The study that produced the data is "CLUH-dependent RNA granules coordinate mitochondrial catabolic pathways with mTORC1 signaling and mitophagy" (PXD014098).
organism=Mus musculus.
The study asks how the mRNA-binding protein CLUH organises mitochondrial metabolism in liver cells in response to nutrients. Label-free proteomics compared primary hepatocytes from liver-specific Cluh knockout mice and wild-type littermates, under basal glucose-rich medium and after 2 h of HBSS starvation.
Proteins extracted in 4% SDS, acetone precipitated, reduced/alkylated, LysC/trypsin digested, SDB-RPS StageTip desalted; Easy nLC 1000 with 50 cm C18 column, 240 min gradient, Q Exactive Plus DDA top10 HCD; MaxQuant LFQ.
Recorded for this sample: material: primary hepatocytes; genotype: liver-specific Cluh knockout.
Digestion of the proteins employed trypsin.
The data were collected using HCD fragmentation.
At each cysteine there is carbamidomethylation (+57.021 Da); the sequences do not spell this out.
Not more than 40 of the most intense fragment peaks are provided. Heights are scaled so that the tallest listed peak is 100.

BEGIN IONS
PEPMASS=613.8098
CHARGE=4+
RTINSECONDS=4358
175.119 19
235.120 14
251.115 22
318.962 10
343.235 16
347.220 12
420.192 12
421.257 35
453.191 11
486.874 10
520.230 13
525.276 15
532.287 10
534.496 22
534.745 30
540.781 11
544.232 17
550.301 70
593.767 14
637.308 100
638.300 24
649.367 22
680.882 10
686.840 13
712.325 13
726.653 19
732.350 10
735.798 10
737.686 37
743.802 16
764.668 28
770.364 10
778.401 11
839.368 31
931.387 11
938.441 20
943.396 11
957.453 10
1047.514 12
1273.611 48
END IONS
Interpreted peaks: 343.235: y3, 540.781: b9 2+, 637.308: y10 2+, 686.840: y11 2+, 737.686: y18 3+, 1047.514: y8, 1273.611: y10
Rank 1: IKPHLM(ox)SQEVPEDW(diox)DKQPVK
Certainty: 35%